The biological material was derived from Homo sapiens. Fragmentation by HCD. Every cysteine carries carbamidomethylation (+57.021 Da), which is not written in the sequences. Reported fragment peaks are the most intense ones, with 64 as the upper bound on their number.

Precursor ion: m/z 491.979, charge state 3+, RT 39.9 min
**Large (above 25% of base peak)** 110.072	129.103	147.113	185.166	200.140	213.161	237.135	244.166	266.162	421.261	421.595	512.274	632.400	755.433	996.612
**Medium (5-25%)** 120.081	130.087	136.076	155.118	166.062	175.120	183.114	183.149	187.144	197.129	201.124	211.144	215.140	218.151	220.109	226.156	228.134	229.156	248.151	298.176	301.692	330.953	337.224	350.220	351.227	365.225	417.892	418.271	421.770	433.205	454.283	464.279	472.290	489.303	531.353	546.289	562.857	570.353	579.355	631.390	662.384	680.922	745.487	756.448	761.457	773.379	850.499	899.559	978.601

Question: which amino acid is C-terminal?
The residue is lysine (K).

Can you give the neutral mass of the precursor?
By the relation M = (m/z − 1.00728) × 3, M is 1472.915 Da.

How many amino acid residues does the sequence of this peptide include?
Number of residues: 14.

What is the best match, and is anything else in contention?
1) IVHKPGPITLTVAK: 99%

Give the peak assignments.
imm H (110.072) | y1-H2O (129.103) | y1-NH3 (130.087) | y1 (147.113) | internal PI-CO (183.149) | a2 (185.166) | internal IT-CO (187.144) | internal IT-H2O (197.129) | y2-H2O (200.140) | y2-NH3 (201.124) | internal PI (211.144) | b2 (213.161) | internal IT (215.140) | y2 (218.151) | internal KP (226.156) | internal VH (237.135) | internal HK (266.162) | b3 (350.220) | b7^2 (365.225) | y4 (418.271) | y12^3 (421.261) | y12^3 isotope (421.595) | b8^2 (421.770) | y13^3 (454.283) | b9^2 (472.290) | y5 (531.353) | y11^2 (562.857) | b11-H2O^2 (570.353) | b11^2 (579.355) | y12^2 (631.390) | y13^2 (680.922) | y7 (745.487) | y9 (899.559) | y10-H2O (978.601) | y10 (996.612)